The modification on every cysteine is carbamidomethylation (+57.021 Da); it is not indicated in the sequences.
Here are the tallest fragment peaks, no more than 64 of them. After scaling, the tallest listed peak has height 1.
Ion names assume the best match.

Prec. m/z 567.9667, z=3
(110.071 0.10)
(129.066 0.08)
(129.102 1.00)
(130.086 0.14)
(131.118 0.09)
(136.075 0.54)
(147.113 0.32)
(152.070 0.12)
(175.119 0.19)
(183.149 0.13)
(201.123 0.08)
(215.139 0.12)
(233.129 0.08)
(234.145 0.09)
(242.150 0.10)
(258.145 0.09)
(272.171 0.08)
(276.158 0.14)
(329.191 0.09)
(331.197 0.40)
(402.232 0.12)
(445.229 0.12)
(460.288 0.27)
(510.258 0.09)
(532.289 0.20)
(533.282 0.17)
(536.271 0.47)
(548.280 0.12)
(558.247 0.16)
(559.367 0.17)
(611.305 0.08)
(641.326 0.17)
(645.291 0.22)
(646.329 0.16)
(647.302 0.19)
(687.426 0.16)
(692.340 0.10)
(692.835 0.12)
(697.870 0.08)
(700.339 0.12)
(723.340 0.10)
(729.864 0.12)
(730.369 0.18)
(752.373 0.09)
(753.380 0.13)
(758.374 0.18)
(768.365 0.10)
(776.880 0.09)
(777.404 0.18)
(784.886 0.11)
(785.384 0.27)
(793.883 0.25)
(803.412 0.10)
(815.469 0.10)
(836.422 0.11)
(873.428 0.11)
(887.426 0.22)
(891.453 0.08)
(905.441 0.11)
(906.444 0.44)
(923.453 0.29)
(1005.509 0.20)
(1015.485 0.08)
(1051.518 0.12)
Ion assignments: y1 +R 175.119 | y4 +AIT 460.288 | y5 +V 559.367 | y6 +Q 687.426 | y7 +Q 815.469 | b6 645.291 | b7 +L 758.374 | b8 +E 887.426 | b9 +Q 1015.485
Call: ERSSQGLEQQVAITR - 0.90
Error: -1.3 ppm
Explained intensity: 14%
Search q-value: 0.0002
Source protein: 2-oxoglutarate dehydrogenase-like, mitochondrial (Ogdhl, E9Q7L0)
Location: 920-934
Organism: Mus musculus
Order not shown by the fragments: E1-G6, A12-T14

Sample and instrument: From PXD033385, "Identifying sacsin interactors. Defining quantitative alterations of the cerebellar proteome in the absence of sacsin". The study covers Homo sapiens and Mus musculus. Conditions of this sample: strain: C57BL/6; material: cerebellum; genotype: Sacs knockout; extract: whole tissue lysate (8 M urea); method: Orbitrap Exploris 480. Proteolysis was carried out with trypsin. Fragmentation technique: HCD.